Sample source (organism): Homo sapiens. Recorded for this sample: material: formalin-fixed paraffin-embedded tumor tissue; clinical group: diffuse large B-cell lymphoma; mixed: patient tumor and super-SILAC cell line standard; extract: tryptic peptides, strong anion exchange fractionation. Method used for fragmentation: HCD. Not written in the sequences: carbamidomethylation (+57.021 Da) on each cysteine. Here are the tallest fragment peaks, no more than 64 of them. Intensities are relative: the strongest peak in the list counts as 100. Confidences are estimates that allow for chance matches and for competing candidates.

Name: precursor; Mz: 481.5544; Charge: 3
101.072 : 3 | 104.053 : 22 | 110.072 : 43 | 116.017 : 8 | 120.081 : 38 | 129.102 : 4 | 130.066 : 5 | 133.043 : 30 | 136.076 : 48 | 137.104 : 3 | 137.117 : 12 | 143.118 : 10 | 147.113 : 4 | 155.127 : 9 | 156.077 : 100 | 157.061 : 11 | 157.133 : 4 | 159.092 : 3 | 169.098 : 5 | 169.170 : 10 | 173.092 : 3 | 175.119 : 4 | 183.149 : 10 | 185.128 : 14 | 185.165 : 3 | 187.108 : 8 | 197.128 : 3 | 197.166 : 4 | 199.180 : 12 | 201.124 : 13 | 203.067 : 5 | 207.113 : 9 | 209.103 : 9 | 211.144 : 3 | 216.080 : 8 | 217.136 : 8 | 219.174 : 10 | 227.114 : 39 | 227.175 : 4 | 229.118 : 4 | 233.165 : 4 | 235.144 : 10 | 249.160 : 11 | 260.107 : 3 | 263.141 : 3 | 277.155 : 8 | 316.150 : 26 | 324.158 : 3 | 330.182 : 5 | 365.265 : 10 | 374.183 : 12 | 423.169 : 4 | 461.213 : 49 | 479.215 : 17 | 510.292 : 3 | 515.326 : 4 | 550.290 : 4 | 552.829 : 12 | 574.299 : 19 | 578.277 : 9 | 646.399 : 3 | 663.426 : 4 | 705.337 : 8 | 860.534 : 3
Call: SDIYVCMISFAH (confident)
Mods: only the fixed ones
Formula: C64H95N15O19S2
Monoisotopic mass: 1441.6370 Da
Precursor error: +3.0 ppm
Explained intensity: 68%
Bond coverage: 10 of 11
From protein: Rab GDP dissociation inhibitor beta (GDI2, P50395)
Position in protein: 330-341
Protein's organism: Homo sapiens
Order not shown by the fragments: S1-D2
Marked peaks: 104.053 is immonium M | 110.072 is immonium H | 120.081 is immonium F | 133.043 is immonium C(cam) | 136.076 is immonium Y | 156.077 is y(1) | 201.124 is int IS | 203.067 is b(2) | 209.103 is y(2)-H2O | 227.114 is y(2) | 229.118 is int DI | 235.144 is int YV-CO | 249.160 is int IY-CO | 260.107 is int VC | 263.141 is int YV | 277.155 is int IY | 316.150 is b(3) | 374.183 is y(3) | 423.169 is int YVC | 461.213 is y(4) | 479.215 is b(4) | 550.290 is a(5) | 574.299 is y(5) | 578.277 is b(5) | 705.337 is y(6)